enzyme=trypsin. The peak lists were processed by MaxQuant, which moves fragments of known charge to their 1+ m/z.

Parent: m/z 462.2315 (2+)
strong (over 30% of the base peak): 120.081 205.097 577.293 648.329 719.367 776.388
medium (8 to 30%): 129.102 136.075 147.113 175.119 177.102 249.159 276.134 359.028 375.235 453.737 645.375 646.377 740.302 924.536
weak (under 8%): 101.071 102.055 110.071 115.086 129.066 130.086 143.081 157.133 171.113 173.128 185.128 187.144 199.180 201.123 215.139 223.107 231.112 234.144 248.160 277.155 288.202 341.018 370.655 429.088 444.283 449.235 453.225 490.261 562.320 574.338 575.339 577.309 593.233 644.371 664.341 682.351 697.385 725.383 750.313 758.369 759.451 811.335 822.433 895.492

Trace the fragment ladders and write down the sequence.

Precursor neutral mass is 922.448 Da (m/z 462.2315, charge state 2+).

y series, reading in from the C-terminus, initial value water plus a proton (19.018):
y1 175.119: +156.101 = R
y2 288.202: +113.083 = L/I
y3 375.235: +87.033 = S
y4 490.261: +115.026 = D
y5 577.293: +87.032 = S
y6 648.329: +71.036 = A
y7 719.367: +71.038 = A
y8 776.388: +57.021 = G
Step from the final y ion to the whole peptide (MH+): 147.07 = F

b series, N-terminal residue first, counted from a proton (1.007):
b2 205.097: +204.090 = a mass that would fit F + G
b3 276.134: +71.037 = A

The matched sequence, FGAASDSLR, has a theoretical mass of 922.451 Da. The ladders do not distinguish L from I.

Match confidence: 0.99
Assignments: 175.119 (y1) | 288.202 (y2) | 375.235 (y3) | 490.261 (y4) | 577.293 (y5) | 648.329 (y6) | 719.367 (y7) | 776.388 (y8) | 205.097 (b2) | 276.134 (b3) | 177.102 (a2) | 453.225 (p-H2O(2+)) | 101.071 (GA-CO internal) | 115.086 (AA-CO internal) | 129.066 (GA internal) | 143.081 (AA internal) | 173.128 (SL-CO internal) | 201.123 (SL internal) | 120.081 (immonium F)